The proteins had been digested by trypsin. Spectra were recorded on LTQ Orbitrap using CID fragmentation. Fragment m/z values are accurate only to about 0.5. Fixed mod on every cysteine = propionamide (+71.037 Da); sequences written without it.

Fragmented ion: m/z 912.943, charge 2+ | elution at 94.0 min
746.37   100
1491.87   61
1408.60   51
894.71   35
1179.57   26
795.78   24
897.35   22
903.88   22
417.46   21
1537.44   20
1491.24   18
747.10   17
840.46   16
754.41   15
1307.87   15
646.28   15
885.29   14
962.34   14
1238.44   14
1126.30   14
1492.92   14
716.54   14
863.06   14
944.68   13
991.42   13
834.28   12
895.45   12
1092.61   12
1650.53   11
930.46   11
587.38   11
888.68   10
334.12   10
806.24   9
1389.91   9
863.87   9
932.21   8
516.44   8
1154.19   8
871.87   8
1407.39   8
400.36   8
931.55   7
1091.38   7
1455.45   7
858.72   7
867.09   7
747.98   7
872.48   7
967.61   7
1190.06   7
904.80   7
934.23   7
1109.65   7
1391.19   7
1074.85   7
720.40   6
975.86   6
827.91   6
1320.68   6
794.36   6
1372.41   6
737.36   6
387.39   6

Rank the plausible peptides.
SM[Oxidation]VPSGASTGAFEAVELR - 99%

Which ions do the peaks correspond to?
| m/z | ion |
|---|---|
| 417.46 | y3 |
| 516.44 | y4 |
| 587.38 | y5 |
| 716.54 | y6 |
| 991.42 | y9 |
| 1092.61 | y10 |
| 1179.57 | y11 |
| 1307.87 | y13 |
| 1491.87 | y15 |
| 746.37 | y15++ |
| 795.78 | y16++ |
| 334.12 | b3 |
| 646.28 | b7 |
| 834.28 | b9 |
| 962.34 | b11 |
| 1109.65 | b12 |
| 1238.44 | b13 |
| 1408.60 | b15 |
| 1537.44 | b16 |
| 1650.53 | b17 |
| 400.36 | y3-NH3 |
| 737.36 | y15-H2O++ |
| 1091.38 | b12-H2O |
| 806.24 | a9 |
| 903.88 | parent-H2O++ |
| 1492.92 | y15 iso1 |

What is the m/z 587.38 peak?
Identity of m/z 587.38: y5 - the last 5 residues (AVELR), charge 1+.

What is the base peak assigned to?
The peak at m/z 746.37 is assigned to y15++, which represents the last 15 residues (PSGASTGAFEAVELR), charge 2+.

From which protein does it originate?
Enolase (eno, A0A4P9C965), residues 36 to 53.